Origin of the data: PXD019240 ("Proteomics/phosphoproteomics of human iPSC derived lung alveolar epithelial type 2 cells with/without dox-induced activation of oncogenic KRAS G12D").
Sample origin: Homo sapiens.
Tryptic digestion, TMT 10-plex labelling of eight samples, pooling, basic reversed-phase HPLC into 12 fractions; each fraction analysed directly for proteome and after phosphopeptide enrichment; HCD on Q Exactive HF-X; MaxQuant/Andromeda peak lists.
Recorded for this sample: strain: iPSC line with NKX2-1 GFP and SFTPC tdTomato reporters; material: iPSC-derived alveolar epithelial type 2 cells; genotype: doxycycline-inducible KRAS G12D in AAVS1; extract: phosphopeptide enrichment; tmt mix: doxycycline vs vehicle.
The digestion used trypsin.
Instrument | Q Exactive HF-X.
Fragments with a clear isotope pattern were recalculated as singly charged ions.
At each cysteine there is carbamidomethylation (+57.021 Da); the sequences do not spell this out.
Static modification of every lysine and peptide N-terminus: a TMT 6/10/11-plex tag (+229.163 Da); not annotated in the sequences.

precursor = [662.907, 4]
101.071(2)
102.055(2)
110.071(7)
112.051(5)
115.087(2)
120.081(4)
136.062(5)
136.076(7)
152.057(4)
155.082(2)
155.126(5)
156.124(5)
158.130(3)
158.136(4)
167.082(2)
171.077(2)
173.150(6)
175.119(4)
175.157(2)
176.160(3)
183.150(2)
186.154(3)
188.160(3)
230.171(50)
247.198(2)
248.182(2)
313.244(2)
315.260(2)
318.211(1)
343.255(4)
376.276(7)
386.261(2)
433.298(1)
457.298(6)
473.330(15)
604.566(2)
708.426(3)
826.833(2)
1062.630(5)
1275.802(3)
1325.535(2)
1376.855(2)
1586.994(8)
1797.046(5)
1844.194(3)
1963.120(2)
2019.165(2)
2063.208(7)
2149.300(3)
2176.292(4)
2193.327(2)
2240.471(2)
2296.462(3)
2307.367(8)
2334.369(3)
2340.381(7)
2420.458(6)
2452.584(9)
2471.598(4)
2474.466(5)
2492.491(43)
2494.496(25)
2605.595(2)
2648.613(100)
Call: LGGPPGPTRPLTSSSAKLPK
Estimated confidence: 0.90
Alternatives: none in contention
Mods: only the fixed ones
Molecular formula: C111[13C]12H209N28[15N]3O32
Monoisotopic mass: 2647.5994 Da
Share of listed intensity explained: 48%
Bonds covered: 9 of 19
Order not shown by the fragments: P4-G6, P7-R9, P10-L11, S13-K17
Annotation: y1 = 376.276, y2 = 473.330, y8 = 1275.802, y9 = 1376.855, y11 = 1586.994, b1 = 343.255, b3 = 457.298, b6 = 708.426, b9 = 1062.630, b17 = 2063.208, b18 = 2176.292, a1 = 315.260, prec = 2648.613, intact tag = 230.171